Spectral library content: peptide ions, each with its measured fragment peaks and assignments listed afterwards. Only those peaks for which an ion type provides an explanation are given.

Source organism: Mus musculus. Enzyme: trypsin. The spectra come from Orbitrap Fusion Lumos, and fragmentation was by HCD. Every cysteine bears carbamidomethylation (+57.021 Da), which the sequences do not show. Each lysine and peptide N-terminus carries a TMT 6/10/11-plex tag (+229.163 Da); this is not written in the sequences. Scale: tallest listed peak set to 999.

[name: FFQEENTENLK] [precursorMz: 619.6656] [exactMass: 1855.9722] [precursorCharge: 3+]
1107.531|24 b7-H2O
1024.493|154 b6
996.498|32 a6
947.535|29 y6
930.513|43 y6-NH3
911.453|357 b5 13C
910.450|327 b5
893.431|41 b5-NH3
883.459|126 a5 13C
882.455|115 a5
833.494|76 y5
816.468|28 y5-NH3
781.408|576 b4
764.383|47 b4-NH3
753.413|181 a4
732.445|182 y4
715.422|52 y4-NH3
714.435|72 y4-H2O
652.366|564 b3
624.371|117 a3
603.403|585 y3
586.376|124 y3-NH3
524.307|545 b2
496.312|110 a2
489.360|426 y2
377.239|380 b1
376.276|999 y1
359.249|22 y1-NH3
349.244|104 a1
345.140|22 int. ENT
327.130|63 int. ENT-H2O
244.093|24 int. EN
231.098|48 int. TE
230.170|502 intact tag
226.082|65 int. EN-H2O
216.098|68 int. NT
213.087|65 int. TE-H2O
203.103|44 int. TE-CO
198.087|80 int. NT-H2O
188.103|21 int. NT-CO
120.081|105 imm(F)
//
Posterior probability: 0.99

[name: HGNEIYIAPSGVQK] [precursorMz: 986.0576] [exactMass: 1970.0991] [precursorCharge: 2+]
1604.880|82 y13
1449.772|33 b12-H2O
1415.809|52 y11-H2O
1304.775|104 y10
1191.691|290 y9
1127.604|396 b8
1056.567|529 b7
1028.629|176 y8
1028.570|95 a7
977.051|42 precursor-H2O²⁺
943.483|742 b6
926.459|43 b6-NH3
915.546|552 y7
915.487|220 a6
844.509|999 y6
827.485|46 y6-NH3
826.498|53 y6-H2O
780.419|513 b5
752.424|189 a5
747.456|71 y5
667.336|667 b4
660.424|112 y4
639.341|274 a4
603.403|96 y3
538.294|156 b3
510.297|50 a3
504.335|262 y2
487.307|44 y2-NH3
424.250|60 b2
376.276|362 y1
367.229|285 b1
339.234|148 a1
230.170|984 intact tag
//
Posterior probability: 0.99